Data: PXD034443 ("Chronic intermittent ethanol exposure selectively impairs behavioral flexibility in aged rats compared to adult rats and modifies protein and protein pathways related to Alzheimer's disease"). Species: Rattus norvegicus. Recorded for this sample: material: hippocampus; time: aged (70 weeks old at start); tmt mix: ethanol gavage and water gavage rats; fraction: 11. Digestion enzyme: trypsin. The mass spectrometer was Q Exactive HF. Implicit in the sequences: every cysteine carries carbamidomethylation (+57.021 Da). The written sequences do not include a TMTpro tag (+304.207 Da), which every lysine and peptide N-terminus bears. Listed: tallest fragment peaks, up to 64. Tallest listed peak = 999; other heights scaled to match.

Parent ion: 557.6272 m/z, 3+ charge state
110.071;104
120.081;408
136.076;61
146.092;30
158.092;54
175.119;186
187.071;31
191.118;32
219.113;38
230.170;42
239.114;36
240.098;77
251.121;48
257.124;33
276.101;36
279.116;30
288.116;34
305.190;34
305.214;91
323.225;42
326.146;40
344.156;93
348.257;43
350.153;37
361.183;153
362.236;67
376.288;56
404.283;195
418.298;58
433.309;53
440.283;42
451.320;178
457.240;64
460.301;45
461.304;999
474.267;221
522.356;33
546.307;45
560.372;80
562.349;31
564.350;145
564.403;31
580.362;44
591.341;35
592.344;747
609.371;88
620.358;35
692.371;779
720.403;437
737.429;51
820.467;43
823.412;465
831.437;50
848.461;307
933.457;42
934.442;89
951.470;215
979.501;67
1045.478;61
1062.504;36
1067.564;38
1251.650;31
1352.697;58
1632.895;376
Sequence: VGMQQMFALGER
Estimated confidence: 99%
Next best: none in contention
Modified residues: only the fixed ones
Calculated monoisotopic mass: 1669.8605 Da
Cleavages seen: 9 of 11
Protein: Lysophosphatidic acid phosphatase type 6 (Acp6, F6Q1U6)
Position in protein: 115-126
Ion assignments:
175.119  y1
361.183  y3
474.267  y4
692.371  y6
823.412  y7
951.470  y8
404.283  b1
461.304  b2
592.344  b3
720.403  b4
848.461  b5
979.501  b6
158.092  y1-NH3
344.156  y3-NH3
457.240  y4-NH3
933.457  y8-H2O
934.442  y8-NH3
1062.504  y9-NH3
831.437  b5-NH3
376.288  a1
433.309  a2
564.350  a3
820.467  a5
187.071  internal-GE
191.118  internal-FA-CO
219.113  internal-FA
251.121  internal-MF-CO
257.124  internal-QQ
279.116  internal-MF
350.153  internal-MFA
120.081  imm. F
305.214  whole tag